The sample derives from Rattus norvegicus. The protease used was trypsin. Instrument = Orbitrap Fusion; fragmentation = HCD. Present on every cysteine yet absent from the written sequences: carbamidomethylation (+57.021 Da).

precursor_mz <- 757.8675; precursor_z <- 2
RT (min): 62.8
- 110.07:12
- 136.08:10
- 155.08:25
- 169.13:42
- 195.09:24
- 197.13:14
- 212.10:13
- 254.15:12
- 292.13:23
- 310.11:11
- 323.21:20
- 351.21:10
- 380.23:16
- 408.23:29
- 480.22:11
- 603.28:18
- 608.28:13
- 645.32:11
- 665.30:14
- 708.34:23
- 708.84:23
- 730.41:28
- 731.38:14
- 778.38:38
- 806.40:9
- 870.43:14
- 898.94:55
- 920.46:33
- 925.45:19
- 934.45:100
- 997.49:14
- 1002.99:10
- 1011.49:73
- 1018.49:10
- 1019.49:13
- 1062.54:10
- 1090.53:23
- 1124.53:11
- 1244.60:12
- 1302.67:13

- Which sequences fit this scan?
  VPNGETWKPDVCL, probability 0.99

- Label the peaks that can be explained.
  292.13  y2
603.28  y5
731.38  y6
1018.49  y8
708.34  y12²⁺
197.13  b2
1124.53  b10
169.13  a2
708.84  y12²⁺+i
1019.49  y8+i

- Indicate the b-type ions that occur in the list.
  b2 and b10.